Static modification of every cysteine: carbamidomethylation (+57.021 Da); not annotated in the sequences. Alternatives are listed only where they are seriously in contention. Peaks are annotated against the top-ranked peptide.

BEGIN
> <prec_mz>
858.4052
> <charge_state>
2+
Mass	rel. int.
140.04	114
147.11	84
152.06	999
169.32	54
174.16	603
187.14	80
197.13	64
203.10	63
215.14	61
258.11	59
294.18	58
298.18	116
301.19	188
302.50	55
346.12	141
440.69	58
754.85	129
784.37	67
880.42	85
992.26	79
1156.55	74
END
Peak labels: {"y1 +K": 147.11, "y2 +F": 294.18, "y7": 880.42, "y9 +FE": 1156.55, "b2 +LT": 215.14, "b2-H2O": 197.13, "b3-H2O": 298.18, "a2": 187.14}
Likeliest peptide: LTTEDFEEQETVFK
Probability correct: 90%
Calculated monoisotopic mass: 1714.7938 Da | Error: +1.2 ppm | Cleavages seen: 5 of 13 | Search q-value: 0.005 | Organism: Caenorhabditis elegans

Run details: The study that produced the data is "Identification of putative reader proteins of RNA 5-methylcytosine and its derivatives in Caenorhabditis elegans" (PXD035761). The sample was taken from Caenorhabditis elegans. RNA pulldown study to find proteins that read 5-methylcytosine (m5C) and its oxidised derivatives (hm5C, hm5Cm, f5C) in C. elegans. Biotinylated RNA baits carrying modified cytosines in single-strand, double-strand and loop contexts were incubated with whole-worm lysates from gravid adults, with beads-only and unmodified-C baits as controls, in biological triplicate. Sample details: material: whole worm lysate, RNA bait pulldown; time: gravid adult; medium: NGM plates with E. coli HB101. The protease here was trypsin. Note that the instrument was Q Exactive. Fragment peaks have been charge-reduced to 1+ wherever their charge could be determined.